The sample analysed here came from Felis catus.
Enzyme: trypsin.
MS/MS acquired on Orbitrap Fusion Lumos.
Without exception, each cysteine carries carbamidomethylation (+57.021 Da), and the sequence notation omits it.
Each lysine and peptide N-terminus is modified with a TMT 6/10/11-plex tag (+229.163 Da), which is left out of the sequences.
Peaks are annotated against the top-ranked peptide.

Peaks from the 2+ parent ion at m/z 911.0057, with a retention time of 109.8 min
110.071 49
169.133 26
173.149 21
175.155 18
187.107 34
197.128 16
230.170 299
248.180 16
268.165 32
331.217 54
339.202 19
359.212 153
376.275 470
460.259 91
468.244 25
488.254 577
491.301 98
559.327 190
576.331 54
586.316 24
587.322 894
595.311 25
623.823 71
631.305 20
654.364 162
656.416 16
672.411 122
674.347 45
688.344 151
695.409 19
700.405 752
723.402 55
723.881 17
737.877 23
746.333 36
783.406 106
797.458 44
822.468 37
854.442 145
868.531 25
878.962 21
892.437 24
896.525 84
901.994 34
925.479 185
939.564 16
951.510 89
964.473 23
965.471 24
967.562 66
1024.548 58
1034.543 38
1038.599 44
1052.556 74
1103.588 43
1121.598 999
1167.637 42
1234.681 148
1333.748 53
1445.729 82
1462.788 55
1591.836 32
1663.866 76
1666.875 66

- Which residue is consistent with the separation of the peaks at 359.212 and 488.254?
  Measured gap 129.042 versus residue mass 129.043: a match to glutamate (E).

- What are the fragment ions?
  169.133 -> int. PV-CO, 197.128 -> int. PV, 230.170 -> tag ion, 268.165 -> int. PVA, 331.217 -> a1, 339.202 -> int. PVAA, 359.212 -> b1, 376.275 -> y1, 460.259 -> a2, 468.244 -> int. PVAAE, 488.254 -> b2, 491.301 -> y2, 559.327 -> a3, 587.322 -> b3, 631.305 -> int. PVAAEY, 654.364 -> y3, 672.411 -> a4, 700.405 -> b4, 783.406 -> y4, 797.458 -> b5, 854.442 -> y5, 868.531 -> a6, 896.525 -> b6, 901.994 -> prec-H2O^2, 925.479 -> y6, 939.564 -> a7, 967.562 -> b7, 1024.548 -> y7, 1038.599 -> b8, 1103.588 -> y8-H2O, 1121.598 -> y8, 1167.637 -> b9, 1234.681 -> y9, 1333.748 -> y10, 1445.729 -> b11, 1462.788 -> y11

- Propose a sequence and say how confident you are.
  EEVIPVAAEYDK
Reliability: confident

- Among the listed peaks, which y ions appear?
  y1, y2, y3, y4, y5, y6, y7, y8, y9, y10 and y11.

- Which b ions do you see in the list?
  b1, b2, b3, b4, b5, b6, b7, b8, b9 and b11.